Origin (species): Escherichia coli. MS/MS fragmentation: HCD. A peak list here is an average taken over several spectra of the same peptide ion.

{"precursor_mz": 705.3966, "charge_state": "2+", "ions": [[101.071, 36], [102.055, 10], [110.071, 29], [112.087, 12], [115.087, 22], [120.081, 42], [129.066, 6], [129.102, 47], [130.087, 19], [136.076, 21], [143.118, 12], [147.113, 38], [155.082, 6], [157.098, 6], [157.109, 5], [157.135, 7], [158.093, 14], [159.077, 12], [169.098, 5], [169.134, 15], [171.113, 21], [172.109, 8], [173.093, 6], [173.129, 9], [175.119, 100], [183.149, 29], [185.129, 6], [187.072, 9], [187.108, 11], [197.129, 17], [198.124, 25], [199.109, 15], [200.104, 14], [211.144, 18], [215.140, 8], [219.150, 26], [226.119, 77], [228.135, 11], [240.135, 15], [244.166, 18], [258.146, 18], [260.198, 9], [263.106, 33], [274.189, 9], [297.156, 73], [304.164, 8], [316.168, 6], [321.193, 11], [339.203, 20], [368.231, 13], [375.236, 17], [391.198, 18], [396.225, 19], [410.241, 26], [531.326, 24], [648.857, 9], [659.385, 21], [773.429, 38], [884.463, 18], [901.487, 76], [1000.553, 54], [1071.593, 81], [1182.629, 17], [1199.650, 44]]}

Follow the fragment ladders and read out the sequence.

For the precursor at m/z 705.3966 in charge state 2+, the neutral mass is 1408.779 Da.

Start at 19.018 (water plus a proton) and follow the y series from the C-terminus:
y1 175.119: +156.101 = R
y2 274.189: +99.070 = V
y3 375.236: +101.047 = T
y 531.326: +156.090 = maybe R, or G + V; order not shown
y 659.385: +128.059 = Q
y 773.429: +114.044 = N
y 901.487: +128.058 = Q
y 1000.553: +99.066 = V
y 1071.593: +71.040 = A
y 1199.650: +128.057 = Q
Spacing between the final y ion and MH+: 210.14 = maybe L/I + P; order not shown

b series read N-terminus first; origin at a proton (1.007):
b2 211.144: +210.137 = maybe L/I + P; order not shown
b3 339.203: +128.059 = Q
b4 410.241: +71.038 = A

What the steps support is [gap 210.137]QAVQNQ[gap 156.090]TVR; they leave the rest open.

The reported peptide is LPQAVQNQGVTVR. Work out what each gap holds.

The gap of 210.137 is LP, calculated 210.137.
The gap of 156.090 is GV, calculated 156.090.
Peptide mass: 1408.779 Da (calculated).

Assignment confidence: 99%
Marked peaks: y1 = 175.119, y2 = 274.189, y3 = 375.236, y5 = 531.326, y6 = 659.385, y7 = 773.429, y8 = 901.487, y9 = 1000.553, y10 = 1071.593, y11 = 1199.650, y12²⁺ = 648.857, b2 = 211.144, b3 = 339.203, b4 = 410.241, y1-H2O = 157.109, y1-NH3 = 158.093, y8-NH3 = 884.463, y11-NH3 = 1182.629, b3-H2O = 321.193, a2 = 183.149, internal-GV-CO = 129.102, internal-AV-CO = 143.118, internal-GV = 157.098, internal-AV = 171.113, internal-QA-CO = 172.109, internal-PQ-CO = 198.124, internal-QA = 200.104, internal-PQ = 226.119, internal-VQ = 228.135, internal-GVT-H2O = 240.135, internal-GVT = 258.146, internal-PQA = 297.156, internal-PQAV = 396.225, Q immonium = 101.071, R-NH3 immonium = 112.087